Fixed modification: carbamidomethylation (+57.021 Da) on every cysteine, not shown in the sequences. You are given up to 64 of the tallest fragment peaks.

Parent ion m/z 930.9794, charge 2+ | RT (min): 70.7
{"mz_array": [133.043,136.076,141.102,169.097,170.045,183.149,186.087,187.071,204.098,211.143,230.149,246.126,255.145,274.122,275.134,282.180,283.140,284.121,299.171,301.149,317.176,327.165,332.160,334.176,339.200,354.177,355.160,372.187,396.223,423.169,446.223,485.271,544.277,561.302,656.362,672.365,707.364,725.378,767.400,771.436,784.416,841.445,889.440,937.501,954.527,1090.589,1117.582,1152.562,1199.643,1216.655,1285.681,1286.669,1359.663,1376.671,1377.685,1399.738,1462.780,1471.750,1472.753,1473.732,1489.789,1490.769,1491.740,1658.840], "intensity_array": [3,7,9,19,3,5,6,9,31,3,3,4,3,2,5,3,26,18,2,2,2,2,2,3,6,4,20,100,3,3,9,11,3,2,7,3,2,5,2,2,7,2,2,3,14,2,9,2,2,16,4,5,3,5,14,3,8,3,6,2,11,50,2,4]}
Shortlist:
#1 TKTDPIQGLYVCLPANA, 99%
Organism: Sordaria macrospora | Termini: one end was not made by the enzyme
Interpreted peaks: 204.10 = y2 | 275.13 = y3 | 372.19 = y4 | 485.27 = y5 | 230.15 = b2 | 446.22 = b4 | 656.36 = b6 | 784.42 = b7 | 841.45 = b8 | 954.53 = b9 | 1117.58 = b10 | 1216.66 = b11 | 1376.67 = b12 | 1489.79 = b13 | 186.09 = y2-H2O | 187.07 = y2-NH3 | 354.18 = y4-H2O | 355.16 = y4-NH3 | 767.40 = b7-NH3 | 937.50 = b9-NH3 | 1199.64 = b11-NH3 | 1359.66 = b12-NH3 | 1471.75 = b13-H2O | 1472.75 = b13-NH3 | 141.10 = internal-PA-CO | 169.10 = internal-PA | 183.15 = internal-PI-CO | 211.14 = internal-PI | 246.13 = internal-CL-CO | 274.12 = internal-CL | 282.18 = internal-LPA | 283.14 = internal-PAN | 299.17 = internal-IQG | 334.18 = internal-GLY | 339.20 = internal-PIQ | 396.22 = internal-PIQG | 423.17 = internal-YVC | 672.37 = internal-PIQGLY | 133.04 = immonium C(cam) | 136.08 = immonium Y

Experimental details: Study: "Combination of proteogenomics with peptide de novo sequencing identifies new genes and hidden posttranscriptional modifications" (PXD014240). The sample analysed here came from Sordaria macrospora. Mycelium ground in liquid nitrogen, buffer extraction, ethanol precipitation, trypsin or GluC digestion; fractionated peptides on Ultimate 3000 nanoLC with Q Exactive HF, or unfractionated on Orbitrap Fusion Lumos for label-free quantification and PRM; PEAKS searches. Experimental condition: strain: R19027 (wild type); genotype: wild type; genome: PRJNA391581; material: mycelium; time: 7 days; medium: BMM liquid medium; method: trypsin digestion, pH 8. Enzyme used for proteolysis: trypsin.